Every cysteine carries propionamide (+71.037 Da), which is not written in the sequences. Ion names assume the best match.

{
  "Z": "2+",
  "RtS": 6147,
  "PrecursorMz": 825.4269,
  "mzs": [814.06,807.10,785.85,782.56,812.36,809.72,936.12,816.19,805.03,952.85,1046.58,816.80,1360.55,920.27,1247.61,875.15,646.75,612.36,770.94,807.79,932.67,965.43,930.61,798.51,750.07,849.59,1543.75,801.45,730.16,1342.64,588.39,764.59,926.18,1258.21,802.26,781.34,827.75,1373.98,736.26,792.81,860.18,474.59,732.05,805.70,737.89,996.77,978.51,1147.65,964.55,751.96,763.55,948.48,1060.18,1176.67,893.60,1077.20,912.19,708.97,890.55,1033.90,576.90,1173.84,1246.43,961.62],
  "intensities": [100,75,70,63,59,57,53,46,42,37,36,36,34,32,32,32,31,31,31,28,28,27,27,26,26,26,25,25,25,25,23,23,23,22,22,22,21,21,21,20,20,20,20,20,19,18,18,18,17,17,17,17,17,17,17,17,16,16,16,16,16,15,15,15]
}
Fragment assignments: 588.39: y6; 920.27: y9; 730.16: b7; 801.45: b8; 948.48: b9; 1247.61: b13; 1360.55: b14; 1342.64: b14-H2O; 816.19: p-H2O^2+
Potential peptides: {"TTLTEALAFNGGAIDR": 0.99}
Modifications: none | Calculated monoisotopic mass: 1648.8420 Da | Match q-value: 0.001 | Neutral mass: 1648.839 Da | Order not shown by the fragments: T1-L7, G11-A13, D15-R16

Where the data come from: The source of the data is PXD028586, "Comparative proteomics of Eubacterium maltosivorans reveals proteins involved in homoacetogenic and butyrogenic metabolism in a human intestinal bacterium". Derived from Eubacterium maltosivorans. Sample conditions: material: cells; time: late exponential phase. Proteins were digested with trypsin. The fragmentation method was CID, and the measurements were made on LTQ Orbitrap. Fragment masses are of low resolution, good to about 0.5 m/z.